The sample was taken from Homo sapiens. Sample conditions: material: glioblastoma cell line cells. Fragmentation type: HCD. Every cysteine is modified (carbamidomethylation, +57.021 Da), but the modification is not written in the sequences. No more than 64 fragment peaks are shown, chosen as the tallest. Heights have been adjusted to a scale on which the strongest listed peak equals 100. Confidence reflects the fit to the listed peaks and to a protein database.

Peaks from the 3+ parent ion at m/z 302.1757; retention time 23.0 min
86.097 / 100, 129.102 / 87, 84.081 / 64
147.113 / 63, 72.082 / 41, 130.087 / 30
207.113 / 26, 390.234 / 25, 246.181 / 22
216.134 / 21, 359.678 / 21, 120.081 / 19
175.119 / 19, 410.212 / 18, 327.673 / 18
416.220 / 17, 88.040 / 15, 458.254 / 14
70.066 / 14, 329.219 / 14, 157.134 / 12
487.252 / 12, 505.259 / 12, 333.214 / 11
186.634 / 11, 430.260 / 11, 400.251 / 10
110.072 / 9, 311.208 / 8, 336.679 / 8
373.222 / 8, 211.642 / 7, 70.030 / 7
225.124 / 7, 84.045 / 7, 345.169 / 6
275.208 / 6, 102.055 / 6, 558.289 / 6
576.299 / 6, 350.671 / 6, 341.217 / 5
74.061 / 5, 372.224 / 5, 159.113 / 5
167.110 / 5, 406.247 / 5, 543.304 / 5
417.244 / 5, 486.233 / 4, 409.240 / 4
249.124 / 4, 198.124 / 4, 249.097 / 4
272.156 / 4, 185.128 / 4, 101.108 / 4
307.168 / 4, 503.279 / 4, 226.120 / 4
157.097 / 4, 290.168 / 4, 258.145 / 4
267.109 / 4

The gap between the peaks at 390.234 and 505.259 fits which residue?
The step is 115.025; aspartate (D) has residue mass 115.027 and matches it.

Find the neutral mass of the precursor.
Evaluating 3 × (m/z − 1.00728) gives 903.505 Da.

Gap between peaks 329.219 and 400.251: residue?
The peaks are 71.032 apart, matching alanine (A) with residue mass 71.037.

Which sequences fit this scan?
SKIADGSVK [near certain]

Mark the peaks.
72.082 = immonium V, 74.061 = y(1)++, 84.081 = immonium K-NH3, 86.097 = immonium L/I, 88.040 = immonium D, 101.108 = immonium K, 129.102 = y(1)-H2O, 130.087 = y(1)-NH3, 147.113 = y(1), 157.134 = int IA-CO, 167.110 = y(3)++, 185.128 = int IA, 198.124 = b(2)-H2O, 216.134 = b(2), 246.181 = y(2), 258.145 = b(5)++, 311.208 = b(3)-H2O, 329.219 = b(3), 333.214 = y(3), 336.679 = y(7)-NH3++, 372.224 = y(4)-H2O, 390.234 = y(4), 400.251 = b(4), 409.240 = y(8)++, 487.252 = y(5)-H2O, 505.259 = y(5), 558.289 = y(6)-H2O, 576.299 = y(6)

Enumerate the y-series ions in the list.
y1, y2, y3, y4, y5, y6 and y8.